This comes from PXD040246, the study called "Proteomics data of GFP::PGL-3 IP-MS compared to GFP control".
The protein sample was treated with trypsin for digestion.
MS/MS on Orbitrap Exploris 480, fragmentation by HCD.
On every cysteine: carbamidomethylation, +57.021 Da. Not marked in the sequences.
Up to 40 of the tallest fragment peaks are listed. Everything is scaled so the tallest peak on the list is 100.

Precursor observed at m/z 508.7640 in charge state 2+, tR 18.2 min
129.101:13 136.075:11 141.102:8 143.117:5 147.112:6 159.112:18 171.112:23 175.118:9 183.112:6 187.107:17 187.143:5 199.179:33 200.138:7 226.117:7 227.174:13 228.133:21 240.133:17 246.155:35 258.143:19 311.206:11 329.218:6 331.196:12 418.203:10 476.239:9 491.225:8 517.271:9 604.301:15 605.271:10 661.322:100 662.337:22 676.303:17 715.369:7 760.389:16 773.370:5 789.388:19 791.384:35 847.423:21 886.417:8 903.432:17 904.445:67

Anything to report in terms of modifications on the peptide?
Negative.

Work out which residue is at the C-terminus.
K, that is, lysine.

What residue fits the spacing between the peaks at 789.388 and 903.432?
Gap: 114.044 | Match: asparagine (N) | Residue mass: 114.043

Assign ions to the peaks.
129.101 = y1-H2O, 147.112 = y1, 200.138 = a2, 228.133 = b2, 331.196 = y3, 491.225 = y4, 605.271 = y5, 676.303 = y6, 789.388 = y7, 903.432 = y8

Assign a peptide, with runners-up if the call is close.
1) INLANCPSK | 0.99

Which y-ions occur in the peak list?
y1, y3, y4, y5, y6, y7 and y8.

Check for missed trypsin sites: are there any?
Missed cleavages: none.

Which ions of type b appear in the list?
b2.

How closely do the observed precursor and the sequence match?
Against the calculated m/z of 508.7633, the error is +1.4 ppm.